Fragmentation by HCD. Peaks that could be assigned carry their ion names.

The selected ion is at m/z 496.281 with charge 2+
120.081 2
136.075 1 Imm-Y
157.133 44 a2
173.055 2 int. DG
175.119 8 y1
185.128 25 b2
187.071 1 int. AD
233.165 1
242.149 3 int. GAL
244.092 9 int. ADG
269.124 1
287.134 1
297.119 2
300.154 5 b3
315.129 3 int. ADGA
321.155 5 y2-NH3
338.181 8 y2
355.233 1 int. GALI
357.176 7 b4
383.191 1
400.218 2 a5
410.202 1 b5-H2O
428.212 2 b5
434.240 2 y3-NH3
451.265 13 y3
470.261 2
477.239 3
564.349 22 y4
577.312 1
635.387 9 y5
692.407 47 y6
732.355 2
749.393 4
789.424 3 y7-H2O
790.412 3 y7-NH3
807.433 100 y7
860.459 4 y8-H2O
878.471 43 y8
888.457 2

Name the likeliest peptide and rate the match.
LADGALIYR [99%]

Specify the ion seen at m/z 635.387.
The m/z 635.387 peak is y5, meaning the last 5 residues (ALIYR), charge 1+.

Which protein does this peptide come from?
Chemokine-like factor (CKLF, Q9UBR5), residues 122 to 130.

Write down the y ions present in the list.
y1, y2, y3, y4, y5, y6, y7 and y8.

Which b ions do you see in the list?
b2, b3, b4 and b5.